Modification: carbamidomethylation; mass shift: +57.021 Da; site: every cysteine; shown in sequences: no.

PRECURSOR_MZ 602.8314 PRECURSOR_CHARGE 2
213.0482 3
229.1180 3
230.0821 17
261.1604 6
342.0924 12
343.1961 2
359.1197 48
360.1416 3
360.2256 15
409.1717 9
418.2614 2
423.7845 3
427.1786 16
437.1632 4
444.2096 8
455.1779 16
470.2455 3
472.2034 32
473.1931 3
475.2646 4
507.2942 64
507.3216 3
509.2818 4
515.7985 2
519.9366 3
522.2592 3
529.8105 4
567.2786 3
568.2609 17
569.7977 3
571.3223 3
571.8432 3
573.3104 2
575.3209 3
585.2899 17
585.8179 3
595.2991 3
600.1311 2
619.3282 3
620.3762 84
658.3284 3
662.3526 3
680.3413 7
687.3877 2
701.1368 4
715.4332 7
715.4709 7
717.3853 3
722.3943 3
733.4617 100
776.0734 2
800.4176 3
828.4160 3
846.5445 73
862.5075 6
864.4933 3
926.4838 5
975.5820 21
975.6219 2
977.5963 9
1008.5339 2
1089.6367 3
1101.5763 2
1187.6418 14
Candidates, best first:
- DNELLLFVNK (prob. 0.99)
Modifications: none; Molecular formula: C55H89N13O17; Intensity explained: 73%; Cleavages seen: 8 of 9; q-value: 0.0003; Source protein: Mucosal pentraxin (MPTX, Q3T166); Position in protein: 77-86; Taxon: Bos taurus; Measured neutral mass: 1203.648 Da; Order taken from the database: N9-K10
Ions assigned:
213.0482 3 <b2-NH3>
229.1180 3 <none>
230.0821 17 <none>
261.1604 6 <y2>
342.0924 12 <b3-NH3>
343.1961 2 <y3-NH3>
359.1197 48 <b3>
360.1416 3 <none>
360.2256 15 <y3>
409.1717 9 <none>
418.2614 2 <none>
423.7845 3 <none>
427.1786 16 <none>
437.1632 4 <none>
444.2096 8 <a4>
455.1779 16 <b4-NH3>
470.2455 3 <none>
472.2034 32 <b4>
473.1931 3 <none>
475.2646 4 <none>
507.2942 64 <y4>
507.3216 3 <none>
509.2818 4 <none>
515.7985 2 <none>
519.9366 3 <none>
522.2592 3 <none>
529.8105 4 <none>
567.2786 3 <b5-H2O>
568.2609 17 <b5-NH3>
569.7977 3 <none>
571.3223 3 <none>
571.8432 3 <none>
573.3104 2 <none>
575.3209 3 <none>
585.2899 17 <b5>
585.8179 3 <none>
595.2991 3 <none>
600.1311 2 <none>
619.3282 3 <none>
620.3762 84 <y5>
658.3284 3 <none>
662.3526 3 <none>
680.3413 7 <none>
687.3877 2 <none>
701.1368 4 <none>
715.4332 7 <none>
715.4709 7 <none>
717.3853 3 <none>
722.3943 3 <none>
733.4617 100 <y6>
776.0734 2 <none>
800.4176 3 <none>
828.4160 3 <b7-NH3>
846.5445 73 <y7>
862.5075 6 <none>
864.4933 3 <none>
926.4838 5 <none>
975.5820 21 <y8>
975.6219 2 <none>
977.5963 9 <none>
1008.5339 2 <none>
1089.6367 3 <y9>
1101.5763 2 <none>
1187.6418 14 <none>

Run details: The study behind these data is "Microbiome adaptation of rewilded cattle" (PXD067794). Sampled organism(s): Bos taurus. The sample: material: feces; setting: rewilded free-ranging herd, forest and coastal foraging; extract: microbial cell protein, in-gel tryptic digest. Peptides were produced with trypsin as the protease. Data were collected on timsTOF Pro.